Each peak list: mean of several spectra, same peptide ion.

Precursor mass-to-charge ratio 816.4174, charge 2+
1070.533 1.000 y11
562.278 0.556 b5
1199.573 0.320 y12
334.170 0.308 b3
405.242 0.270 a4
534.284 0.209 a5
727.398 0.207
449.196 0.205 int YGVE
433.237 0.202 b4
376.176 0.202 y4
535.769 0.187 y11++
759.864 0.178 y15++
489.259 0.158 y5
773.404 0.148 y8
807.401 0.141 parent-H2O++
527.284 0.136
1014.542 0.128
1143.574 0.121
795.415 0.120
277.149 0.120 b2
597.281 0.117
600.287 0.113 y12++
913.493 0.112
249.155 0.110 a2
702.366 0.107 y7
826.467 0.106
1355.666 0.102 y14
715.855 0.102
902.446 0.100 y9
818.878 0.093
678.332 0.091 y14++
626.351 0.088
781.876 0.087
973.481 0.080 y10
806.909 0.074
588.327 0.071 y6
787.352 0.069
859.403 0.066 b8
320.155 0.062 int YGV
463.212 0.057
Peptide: IYGVEPAEANVLN(+0.98)GGK (confidence 0.99)
PTMs: deamidation on N13 | Theoretical neutral mass: 1630.8203 Da | Intensity explained: 76% | Bonds covered: 12 of 15 | Stretches of unproven order: N13-K16

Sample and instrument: This one is from Zea mays. Fragmentation was done with CID.